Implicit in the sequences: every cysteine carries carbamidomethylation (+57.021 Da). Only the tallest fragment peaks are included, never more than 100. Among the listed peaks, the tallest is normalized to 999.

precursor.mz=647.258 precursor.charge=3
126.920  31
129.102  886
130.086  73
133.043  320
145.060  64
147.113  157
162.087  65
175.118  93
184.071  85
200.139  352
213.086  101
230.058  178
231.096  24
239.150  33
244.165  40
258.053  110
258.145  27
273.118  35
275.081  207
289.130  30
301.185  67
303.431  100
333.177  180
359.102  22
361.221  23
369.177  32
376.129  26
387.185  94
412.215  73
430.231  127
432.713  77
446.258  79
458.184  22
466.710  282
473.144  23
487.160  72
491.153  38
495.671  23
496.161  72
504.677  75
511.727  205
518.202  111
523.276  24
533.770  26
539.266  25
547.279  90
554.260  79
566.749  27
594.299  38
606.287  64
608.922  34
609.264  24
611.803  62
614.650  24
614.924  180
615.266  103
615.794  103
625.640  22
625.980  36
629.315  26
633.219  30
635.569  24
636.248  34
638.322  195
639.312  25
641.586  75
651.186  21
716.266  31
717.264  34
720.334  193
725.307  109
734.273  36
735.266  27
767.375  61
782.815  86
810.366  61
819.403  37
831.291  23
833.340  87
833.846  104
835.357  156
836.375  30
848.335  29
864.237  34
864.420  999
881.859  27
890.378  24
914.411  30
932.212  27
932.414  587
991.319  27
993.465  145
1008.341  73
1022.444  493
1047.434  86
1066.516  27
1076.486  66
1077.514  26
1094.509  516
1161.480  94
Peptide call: CNTDCKNDPDNCIGEK
Assignment confidence: near certain
Elemental formula: C73H118N24O32S3
Theoretical neutral mass: 1938.7506 Da
Cleavages seen: 14 of 15
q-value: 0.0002
From protein: Alpha-galactosidase (NAGA, A0A2B4RML4)
Position in protein: 33-48
Residues the ladder does not order: G14-E15
Annotated peaks:
y1	147.113
y3	333.177
y4	446.258
y5	606.287
y6	720.334
y7	835.357
y8	932.414
y8^2	466.710
y9	1047.434
y10	1161.480
y12^2	725.307
y13^2	782.815
y14^2	833.340
y15^2	890.378
b2	275.081
b3	376.129
b4	491.153
b5	651.186
b8	1008.341
b8^2	504.677
y1-H2O	129.102
y1-NH3	130.086
y2-H2O	258.145
y8-H2O	914.411
y15-NH3^2	881.859
b2-NH3	258.053
b3-NH3	359.102
b4-H2O	473.144
b8-NH3	991.319
b8-H2O^2	495.671
b8-NH3^2	496.161
a1	133.043
precursor-NH3^3	641.586
internal PDNC	487.160
internal DCKN	518.202
y14^2+i	833.846

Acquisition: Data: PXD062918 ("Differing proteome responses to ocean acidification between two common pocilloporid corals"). The biological source of the sample is Stylophora pistillata. Experimental condition: material: whole body tissue; treatment: seawater pCO2 ~940 ppm; time: 62 days; medium: seawater at 28 C; method: Q Exactive HF, label-free. Protein cleavage by trypsin. Which fragmentation method? HCD.